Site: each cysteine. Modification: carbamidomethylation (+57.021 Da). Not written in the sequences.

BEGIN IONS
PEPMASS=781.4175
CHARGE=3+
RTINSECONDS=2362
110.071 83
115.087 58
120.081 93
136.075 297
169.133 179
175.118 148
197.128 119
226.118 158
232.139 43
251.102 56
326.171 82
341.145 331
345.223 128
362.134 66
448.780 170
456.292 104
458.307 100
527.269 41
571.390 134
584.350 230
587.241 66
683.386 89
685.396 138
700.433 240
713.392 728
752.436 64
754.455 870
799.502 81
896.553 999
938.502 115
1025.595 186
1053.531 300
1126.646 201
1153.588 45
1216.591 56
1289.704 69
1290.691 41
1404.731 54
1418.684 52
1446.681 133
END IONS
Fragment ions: y1 +R at 175.118 | y3 +AV at 345.223 | y4 +L at 458.307 | y5 +L at 571.390 | y6 +E at 700.433 | y7 +V at 799.502 | y8 +P at 896.553 | y8++ at 448.780 | y9 +E at 1025.595 | y10 +T at 1126.646 | y11 +Y at 1289.704 | y12 +D at 1404.731 | b4 at 456.292 | b5 +Q at 584.350 | b6 +E at 713.392 | b8 +PQ at 938.502 | b9 +D at 1053.531 | b9++ at 527.269 | b10 +Y at 1216.591 | b12 +TE at 1446.681 | b2-NH3++ at 120.081 | a6 at 685.396 | a12 at 1418.684 | PV-CO internal at 169.133 | PV internal at 197.128 | PQ internal at 226.118 | EPV internal at 326.171 | PQD internal at 341.145 | immonium Y at 136.075
Top candidate: RVSIQEPQDYTEPVELLAVR (prob. 99%)
Share of listed intensity explained: 79%; Backbone bonds with an ion: 14 of 19; From protein: Roundabout homolog 4 (ROBO4, Q8WZ75); Protein positions: 222-241; Protein's organism: Homo sapiens; Measured neutral mass: 2341.231 Da

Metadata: Origin (species): Homo sapiens. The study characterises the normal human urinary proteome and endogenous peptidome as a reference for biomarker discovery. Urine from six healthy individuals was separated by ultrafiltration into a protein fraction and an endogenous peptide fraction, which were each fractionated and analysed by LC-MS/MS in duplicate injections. Recorded for this sample: material: urine; clinical group: healthy; extract: protein fraction (ultrafiltration retentate, digested); fraction: fraction 6; method: LC-MS/MS, Q Exactive. Fragmentation used: HCD.